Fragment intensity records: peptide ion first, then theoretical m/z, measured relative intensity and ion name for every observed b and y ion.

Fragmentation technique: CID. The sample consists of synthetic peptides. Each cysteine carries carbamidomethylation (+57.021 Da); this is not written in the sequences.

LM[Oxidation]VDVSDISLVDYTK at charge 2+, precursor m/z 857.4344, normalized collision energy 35
<peaks>
248.160 (int. 0.9) (y2)
261.127 (int. 6.7) (b2)
360.195 (int. 7.1) (b3)
411.224 (int. 9.3) (y3)
413.221 (int. 0.4) (y7^2+)
475.222 (int. 18.5) (b4)
526.251 (int. 29.5) (y4)
527.277 (int. 6.5) (y9^2+)
574.291 (int. 19.8) (b5)
620.327 (int. 0.2) (y11^2+)
625.319 (int. 31.6) (y5)
661.323 (int. 5.5) (b6)
727.375 (int. 2.5) (y13^2+)
738.403 (int. 25.5) (y6)
776.349 (int. 13.4) (b7)
800.892 (int. 6.1) (y14^2+)
825.435 (int. 82.5) (y7)
889.434 (int. 12.5) (b8)
938.519 (int. 27.7) (y8)
976.466 (int. 10.4) (b9)
1053.546 (int. 26.7) (y9)
1089.550 (int. 11.4) (b10)
1140.578 (int. 100.0) (y10)
1188.618 (int. 14.7) (b11)
1239.647 (int. 19.9) (y11)
1303.645 (int. 6.1) (b12)
1354.674 (int. 28.2) (y12)
1453.742 (int. 45.3) (y13)
1466.708 (int. 3.0) (b13)
1567.756 (int. 2.6) (b14)
1600.777 (int. 0.3) (y14)
</peaks>

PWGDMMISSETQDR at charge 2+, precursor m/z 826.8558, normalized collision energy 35
<peaks>
284.139 (int. 28.5) (b2)
290.146 (int. 3.3) (y2)
341.161 (int. 8.8) (b3)
418.204 (int. 5.7) (y3)
456.188 (int. 64.9) (b4)
468.225 (int. 2.6) (y8^2+)
519.252 (int. 36.2) (y4)
587.228 (int. 27.5) (b5)
599.266 (int. 4.7) (y10^2+)
648.295 (int. 18.8) (y5)
656.779 (int. 8.8) (y11^2+)
685.290 (int. 2.3) (y12^2+)
718.269 (int. 56.4) (b6)
735.327 (int. 52.9) (y6)
778.329 (int. 32.0) (y13^2+)
822.359 (int. 26.1) (y7)
831.353 (int. 5.9) (b7)
918.385 (int. 20.9) (b8)
935.443 (int. 100.0) (y8)
1005.417 (int. 4.1) (b9)
1066.483 (int. 78.1) (y9)
1134.459 (int. 6.5) (b10)
1197.524 (int. 60.1) (y10)
1235.507 (int. 4.2) (b11)
1312.551 (int. 20.7) (y11)
1363.566 (int. 5.4) (b12)
1369.572 (int. 94.6) (y12)
1478.593 (int. 15.5) (b13)
1555.652 (int. 5.5) (y13)
</peaks>

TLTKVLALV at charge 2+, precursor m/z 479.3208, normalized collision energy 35
<peaks>
215.139 (int. 29.7) (b2)
222.644 (int. 0.1) (b4^2+)
231.170 (int. 13.4) (y2)
272.179 (int. 0.1) (b5^2+)
302.207 (int. 16.5) (y3)
316.187 (int. 2.8) (b3)
321.731 (int. 0.1) (y6^2+)
328.721 (int. 0.1) (b6^2+)
364.239 (int. 2.3) (b7^2+)
372.255 (int. 0.5) (y7^2+)
415.292 (int. 2.8) (y4)
420.781 (int. 53.6) (b8^2+)
428.797 (int. 2.3) (y8^2+)
444.282 (int. 3.6) (b4)
514.360 (int. 1.5) (y5)
543.350 (int. 4.3) (b5)
642.455 (int. 6.0) (y6)
656.434 (int. 40.6) (b6)
727.471 (int. 30.2) (b7)
743.503 (int. 100.0) (y7)
840.555 (int. 55.7) (b8)
856.587 (int. 0.5) (y8)
</peaks>

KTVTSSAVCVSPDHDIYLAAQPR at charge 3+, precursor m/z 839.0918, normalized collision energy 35
<peaks>
272.172 (int. 4.6) (y2)
302.669 (int. 0.4) (b6^2+)
328.198 (int. 0.2) (y6^2+)
329.218 (int. 2.5) (b3)
338.187 (int. 1.2) (b7^2+)
400.230 (int. 5.3) (y3)
430.266 (int. 2.4) (b4)
466.272 (int. 3.5) (y8^2+)
471.267 (int. 11.7) (y4)
517.271 (int. 2.5) (b10^2+)
517.298 (int. 2.5) (b5)
542.305 (int. 20.8) (y5)
592.315 (int. 20.4) (y10^2+)
604.330 (int. 4.5) (b6)
609.313 (int. 1.3) (b12^2+)
649.828 (int. 4.1) (y11^2+)
655.389 (int. 19.8) (y6)
666.827 (int. 2.0) (b13^2+)
675.367 (int. 7.6) (b7)
698.354 (int. 28.9) (y12^2+)
735.356 (int. 12.9) (b14^2+)
741.870 (int. 20.3) (y13^2+)
774.436 (int. 31.8) (b8)
791.405 (int. 10.2) (y14^2+)
792.870 (int. 44.1) (b15^2+)
818.452 (int. 64.5) (y7)
849.412 (int. 4.0) (b16^2+)
871.420 (int. 23.5) (y15^2+)
920.954 (int. 18.3) (y16^2+)
930.943 (int. 8.1) (b17^2+)
931.536 (int. 29.6) (y8)
934.466 (int. 5.8) (b9)
956.473 (int. 10.0) (y17^2+)
987.485 (int. 15.0) (b18^2+)
999.989 (int. 23.8) (y18^2+)
1023.004 (int. 5.1) (b19^2+)
1033.535 (int. 10.7) (b10)
1043.505 (int. 39.4) (y19^2+)
1046.563 (int. 22.6) (y9)
1058.523 (int. 8.7) (b20^2+)
1094.029 (int. 47.8) (y20^2+)
1120.567 (int. 13.7) (b11)
1122.552 (int. 15.9) (b21^2+)
1143.563 (int. 64.5) (y21^2+)
1183.622 (int. 4.4) (y10)
1194.087 (int. 100.0) (y22^2+)
1217.620 (int. 1.2) (b12)
1298.649 (int. 1.3) (y11)
1332.646 (int. 3.2) (b13)
1395.702 (int. 14.4) (y12)
1469.705 (int. 0.9) (b14)
1482.734 (int. 8.0) (y13)
1581.802 (int. 1.5) (y14)
1741.833 (int. 1.6) (y15)
1840.901 (int. 0.2) (y16)
</peaks>